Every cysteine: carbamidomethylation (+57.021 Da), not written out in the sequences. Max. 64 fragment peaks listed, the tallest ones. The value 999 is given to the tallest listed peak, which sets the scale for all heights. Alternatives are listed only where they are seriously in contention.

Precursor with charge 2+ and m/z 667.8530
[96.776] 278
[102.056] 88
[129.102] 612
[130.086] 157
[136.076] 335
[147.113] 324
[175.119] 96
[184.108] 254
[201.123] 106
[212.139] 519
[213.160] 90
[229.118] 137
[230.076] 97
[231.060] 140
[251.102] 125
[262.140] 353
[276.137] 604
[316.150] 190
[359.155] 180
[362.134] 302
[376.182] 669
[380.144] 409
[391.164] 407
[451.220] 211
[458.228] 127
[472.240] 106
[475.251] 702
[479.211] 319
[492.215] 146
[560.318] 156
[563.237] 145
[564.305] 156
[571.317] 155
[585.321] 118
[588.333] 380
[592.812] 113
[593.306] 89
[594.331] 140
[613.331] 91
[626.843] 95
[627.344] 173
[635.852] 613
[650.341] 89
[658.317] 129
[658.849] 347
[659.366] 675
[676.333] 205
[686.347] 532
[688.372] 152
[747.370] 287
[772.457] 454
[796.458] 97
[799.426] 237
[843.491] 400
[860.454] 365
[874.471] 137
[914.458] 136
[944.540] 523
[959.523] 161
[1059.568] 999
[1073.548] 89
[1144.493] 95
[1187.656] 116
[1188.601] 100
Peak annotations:
m/z 147.113: y1+ +K
m/z 262.140: y2+ +D
m/z 376.182: y3+ +N
m/z 475.251: y4+ +V
m/z 588.333: y5+ +I
m/z 659.366: y6+ +A
m/z 772.457: y7+ +L
m/z 843.491: y8+ +A
m/z 944.540: y9+ +T
m/z 1059.568: y10+ +D
m/z 1187.656: y11+ +K
m/z 594.331: y11++
m/z 276.137: b2+ +M(ox)K
m/z 391.164: b3+ +D
m/z 492.215: b4+ +T
m/z 676.333: b6+ +AL
m/z 747.370: b7+ +A
m/z 860.454: b8+ +I
m/z 959.523: b9+ +V
m/z 1188.601: b11+ +ND
m/z 129.102: y1-H2O+
m/z 130.086: y1-NH3+
m/z 359.155: y3-NH3+
m/z 458.228: y4-NH3+
m/z 212.139: b2-CH4SO+
m/z 658.317: b6-H2O+
m/z 796.458: b8-CH4SO+
m/z 635.852: parent-CH4SO++
m/z 658.849: parent-H2O++
m/z 213.160: internal-IV
m/z 230.076: internal-ND
Rank 1: M(ox)KDTALAIVNDK
Conf.: 99%
Modified residues: oxidation on M1; Mass error: +0.2 ppm; Intensity explained: 65%; Bond coverage: 11 of 11; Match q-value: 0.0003; Specificity: one end was not made by the enzyme; Stretches of unproven order: none

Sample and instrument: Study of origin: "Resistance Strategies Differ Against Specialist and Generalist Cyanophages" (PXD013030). The digesting enzyme was trypsin. These are HCD spectra acquired on Q Exactive.